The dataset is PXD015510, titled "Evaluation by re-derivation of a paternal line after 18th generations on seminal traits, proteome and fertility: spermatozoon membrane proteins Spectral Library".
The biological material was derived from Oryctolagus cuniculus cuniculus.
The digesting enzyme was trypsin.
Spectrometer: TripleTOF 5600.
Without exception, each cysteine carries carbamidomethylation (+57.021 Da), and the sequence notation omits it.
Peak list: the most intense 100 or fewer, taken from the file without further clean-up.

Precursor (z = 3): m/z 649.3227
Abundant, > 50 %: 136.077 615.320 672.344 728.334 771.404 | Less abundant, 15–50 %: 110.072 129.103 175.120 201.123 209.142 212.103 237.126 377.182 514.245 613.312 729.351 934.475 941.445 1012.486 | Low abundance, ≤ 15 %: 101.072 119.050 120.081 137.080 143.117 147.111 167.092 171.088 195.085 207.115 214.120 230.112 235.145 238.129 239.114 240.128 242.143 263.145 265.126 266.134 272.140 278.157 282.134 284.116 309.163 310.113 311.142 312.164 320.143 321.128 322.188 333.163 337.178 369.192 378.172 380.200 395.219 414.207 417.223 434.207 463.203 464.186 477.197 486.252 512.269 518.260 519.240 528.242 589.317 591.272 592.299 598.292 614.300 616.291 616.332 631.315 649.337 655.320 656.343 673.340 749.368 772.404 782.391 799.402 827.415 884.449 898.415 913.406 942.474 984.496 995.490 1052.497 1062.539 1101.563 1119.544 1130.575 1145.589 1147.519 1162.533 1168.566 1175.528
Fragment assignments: 101.072 immonium Q, 110.072 immonium H, 136.077 immonium Y, 137.080 immonium Y isotope, 175.120 y1, 209.142 a2, 212.103 int(TQ-H2O), 214.120 int(VN), 230.112 int(TQ), 272.140 y2-NH3, 333.163 b3-H2O, 377.182 int(VNY), 414.207 b7^2+, 417.223 y3, 434.207 b8-NH3^2+, 514.245 b4, 518.260 y4, 598.292 y5-NH3, 613.312 b5, 615.320 y5, 655.320 y6-NH3, 672.344 y6, 728.334 b6, 771.404 y7, 772.404 y7 isotope, 827.415 b7, 934.475 y8, 941.445 b9, 984.496 a10, 1012.486 b10, 1062.539 y10, 1101.563 y11-H2O, 1119.544 y11, 1175.528 b11
Assignment: HVNYVDVGGAYVGPTQNR (near certain, 99%)
Calculated mass: 1944.9442 Da
Precursor mass error: +1.1 ppm
Backbone bonds with an ion: 13 of 17
Measured neutral mass: 1944.946 Da